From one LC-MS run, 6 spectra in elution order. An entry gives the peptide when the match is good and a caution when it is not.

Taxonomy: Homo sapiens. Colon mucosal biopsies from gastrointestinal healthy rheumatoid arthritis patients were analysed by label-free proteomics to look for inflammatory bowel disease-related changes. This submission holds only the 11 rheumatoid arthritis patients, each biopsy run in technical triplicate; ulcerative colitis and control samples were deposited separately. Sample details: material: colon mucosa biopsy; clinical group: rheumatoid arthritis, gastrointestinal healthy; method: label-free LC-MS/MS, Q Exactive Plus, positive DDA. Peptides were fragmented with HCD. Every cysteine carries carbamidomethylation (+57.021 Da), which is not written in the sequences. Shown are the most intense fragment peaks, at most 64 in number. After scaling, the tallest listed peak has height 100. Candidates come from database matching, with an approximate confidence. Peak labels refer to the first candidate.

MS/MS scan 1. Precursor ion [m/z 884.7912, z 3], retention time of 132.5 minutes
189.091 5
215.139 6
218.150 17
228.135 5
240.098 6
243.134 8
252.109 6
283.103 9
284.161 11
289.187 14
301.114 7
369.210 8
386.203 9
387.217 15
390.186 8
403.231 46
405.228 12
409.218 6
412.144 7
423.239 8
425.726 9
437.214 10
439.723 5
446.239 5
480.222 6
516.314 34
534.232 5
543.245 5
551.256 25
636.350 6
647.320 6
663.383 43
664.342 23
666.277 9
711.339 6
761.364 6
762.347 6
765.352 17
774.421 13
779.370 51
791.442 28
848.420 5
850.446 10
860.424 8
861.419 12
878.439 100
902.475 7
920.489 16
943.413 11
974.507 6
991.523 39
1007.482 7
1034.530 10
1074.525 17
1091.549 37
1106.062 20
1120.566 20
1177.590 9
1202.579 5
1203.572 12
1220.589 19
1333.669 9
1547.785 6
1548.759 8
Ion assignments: internal-IE-CO (215.139); y2 (218.150); internal-NI (228.135); internal-IE (243.134); internal-HN (252.109); internal-EGN-H2O (283.103); y3 (289.187); internal-EGN (301.114); y4-NH3 (386.203); y4 (403.231); internal-LGEH (437.214); internal-FINA (446.239); y5 (516.314); y6 (663.383); y7-NH3 (774.421); y7 (791.442); y8-H2O (902.475); y8 (920.489); y9 (1034.530); y10-NH3 (1074.525); y10 (1091.549); y11-NH3 (1203.572); y11 (1220.589); y12 (1333.669)
Peptide matches:
#1 (+43.01)-QVRLGEHNIEVLEGNEQFINAAK selected as M+1 - probable, 90%
Modifications: carbamylation on the N-terminus
Chemical formula: C114H183N35O38

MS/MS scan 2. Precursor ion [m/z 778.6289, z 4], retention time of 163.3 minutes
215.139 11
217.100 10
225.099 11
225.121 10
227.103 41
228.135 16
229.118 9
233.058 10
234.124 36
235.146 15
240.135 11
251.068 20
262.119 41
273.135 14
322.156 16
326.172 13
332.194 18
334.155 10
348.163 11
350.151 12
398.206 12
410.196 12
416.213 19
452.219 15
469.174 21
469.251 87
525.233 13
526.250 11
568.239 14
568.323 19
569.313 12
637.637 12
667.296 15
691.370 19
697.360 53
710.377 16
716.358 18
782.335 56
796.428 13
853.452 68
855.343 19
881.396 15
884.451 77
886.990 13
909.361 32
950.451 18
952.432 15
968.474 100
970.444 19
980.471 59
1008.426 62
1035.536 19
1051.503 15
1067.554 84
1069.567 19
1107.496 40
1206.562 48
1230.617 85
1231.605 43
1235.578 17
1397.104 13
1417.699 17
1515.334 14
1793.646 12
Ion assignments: internal-PEV (326.172); y3 (332.194); y4-NH3 (452.219); y4 (469.251); y5 (568.323); y6 (697.360); y7 (796.428); y8 (853.452); y9-H2O (950.451); y9 (968.474); b9 (980.471); y10 (1067.554); b11 (1206.562); y11 (1230.617)
Peptide matches:
#1 VVVDVSHEDPEVQFNWYVDGVEVHNAK selected as M+1 - probable, 90%
Modifications: none
Chemical formula: C140H204N36O45
Taxon: Homo sapiens

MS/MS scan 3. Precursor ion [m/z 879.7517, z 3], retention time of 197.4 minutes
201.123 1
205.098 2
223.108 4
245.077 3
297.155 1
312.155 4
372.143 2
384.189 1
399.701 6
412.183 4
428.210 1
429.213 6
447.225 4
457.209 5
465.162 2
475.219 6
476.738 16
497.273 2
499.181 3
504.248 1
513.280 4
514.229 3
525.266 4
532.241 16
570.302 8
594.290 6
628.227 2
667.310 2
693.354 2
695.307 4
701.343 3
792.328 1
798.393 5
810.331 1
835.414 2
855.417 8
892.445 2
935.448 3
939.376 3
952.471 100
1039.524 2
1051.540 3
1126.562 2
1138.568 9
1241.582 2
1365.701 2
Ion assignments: internal-LS (201.123); internal-DE (245.077); b3-NH3 (312.155); y8²⁺ (399.701); y9²⁺ (428.210); internal-GYDE (465.162); b4-NH3 (475.219); y10²⁺ (476.738); internal-YGYD (499.181); y5 (513.280); b5-NH3 (532.241); y6 (570.302); b6-NH3 (695.307); y7 (701.343); y8 (798.393); b7-NH3 (810.331); y9 (855.417); y10-NH3 (935.448); b8-NH3 (939.376); y10 (952.471); y11 (1051.540); y12 (1138.568); y15 (1365.701)
Peptide matches:
#1 QLSYGYDEKSTGGISVPGPMGPSGPR - probable, 90%
Modifications: none
Chemical formula: C114H177N31O39S
Taxon: Homo sapiens

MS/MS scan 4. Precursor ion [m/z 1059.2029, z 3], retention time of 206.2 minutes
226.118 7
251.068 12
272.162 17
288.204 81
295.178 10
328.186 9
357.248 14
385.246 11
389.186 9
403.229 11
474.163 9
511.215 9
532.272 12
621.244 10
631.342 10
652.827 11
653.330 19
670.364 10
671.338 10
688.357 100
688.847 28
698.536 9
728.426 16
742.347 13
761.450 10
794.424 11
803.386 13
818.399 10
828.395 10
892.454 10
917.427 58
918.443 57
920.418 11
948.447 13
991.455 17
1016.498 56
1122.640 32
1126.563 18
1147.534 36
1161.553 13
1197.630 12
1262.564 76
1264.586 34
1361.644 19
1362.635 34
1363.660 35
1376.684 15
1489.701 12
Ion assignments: internal-TLG (272.162); y2 (288.204); internal-LVD (328.186); internal-TLGL (385.246); y3 (403.229); y4 (532.272); y5 (631.342); y6-NH3 (671.338); y6 (688.357); y7 (803.386); y8 (917.427); y9 (1016.498); y10 (1147.534); y11 (1262.564); y12 (1361.644)
Peptide matches:
#1 LGRTLGLYGKDQQEAALVDMVNDGVEDLR - probable, 90%
Modifications: none
Chemical formula: C135H223N39O47S
Taxon: Homo sapiens

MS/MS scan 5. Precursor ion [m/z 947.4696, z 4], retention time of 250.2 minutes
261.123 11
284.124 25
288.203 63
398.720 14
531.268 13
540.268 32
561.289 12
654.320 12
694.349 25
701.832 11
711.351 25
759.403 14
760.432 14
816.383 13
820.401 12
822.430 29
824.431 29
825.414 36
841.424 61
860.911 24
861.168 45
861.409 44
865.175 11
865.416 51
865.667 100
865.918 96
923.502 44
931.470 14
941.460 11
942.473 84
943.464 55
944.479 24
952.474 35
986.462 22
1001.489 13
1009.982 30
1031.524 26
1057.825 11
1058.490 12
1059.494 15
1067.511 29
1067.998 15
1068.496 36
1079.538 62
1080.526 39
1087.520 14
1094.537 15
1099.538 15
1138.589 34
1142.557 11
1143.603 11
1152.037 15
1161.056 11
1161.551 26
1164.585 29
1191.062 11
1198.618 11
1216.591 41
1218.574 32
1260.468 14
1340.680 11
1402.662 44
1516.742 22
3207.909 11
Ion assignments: y2 (288.203); y8-H2O²⁺ (531.268); y8²⁺ (540.268); y5 (694.349); y10²⁺ (701.832); y12²⁺ (822.430); y6 (841.424); y7 (942.473); y14-H2O²⁺ (943.464); y14²⁺ (952.474); y15²⁺ (1009.982); b25³⁺ (1031.524); y16-H2O²⁺ (1058.490); y16²⁺ (1067.511); y8 (1079.538); y17-NH3²⁺ (1152.037); y9 (1216.591); y10 (1402.662)
Peptide matches:
#1 TLKYPIEHGIVTNWDDMEKIWHHTFYNELR selected as M+1 - likely, 65%
#2 TLKYPIEHGIVTN(+0.98)WDDMEKIWHHTFYNELR - unlikely, 25%

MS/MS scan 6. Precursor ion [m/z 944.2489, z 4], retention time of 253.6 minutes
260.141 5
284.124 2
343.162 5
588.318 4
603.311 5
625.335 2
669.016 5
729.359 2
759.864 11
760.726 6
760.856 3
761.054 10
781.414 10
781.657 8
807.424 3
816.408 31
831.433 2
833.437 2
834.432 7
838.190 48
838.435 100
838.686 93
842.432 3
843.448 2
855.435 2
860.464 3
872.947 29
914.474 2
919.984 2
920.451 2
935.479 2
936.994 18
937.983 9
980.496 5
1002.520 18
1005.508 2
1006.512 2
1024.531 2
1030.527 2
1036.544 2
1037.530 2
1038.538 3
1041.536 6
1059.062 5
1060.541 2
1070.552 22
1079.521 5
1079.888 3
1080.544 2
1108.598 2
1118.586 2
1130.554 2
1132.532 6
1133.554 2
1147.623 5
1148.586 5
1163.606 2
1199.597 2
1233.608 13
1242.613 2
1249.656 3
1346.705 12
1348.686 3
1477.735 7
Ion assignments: y13²⁺ (759.864); y19³⁺ (760.726); y19³⁺ 13C (761.054); y14²⁺ (816.408); y29⁴⁺ (838.190); y29⁴⁺ 13C (838.435); y29⁴⁺ 13C2 (838.686); y15²⁺ (872.947); y16²⁺ (936.994); y17²⁺ (1002.520); y18²⁺ (1059.062); y10 (1132.532)
Peptide matches:
#1 (+42.01)-ILRLDLAGRDLTDYLMKILTERGYSFTTTAER - probable, 90%
Modifications: acetylation on the N-terminus
Chemical formula: C167H273N45O52S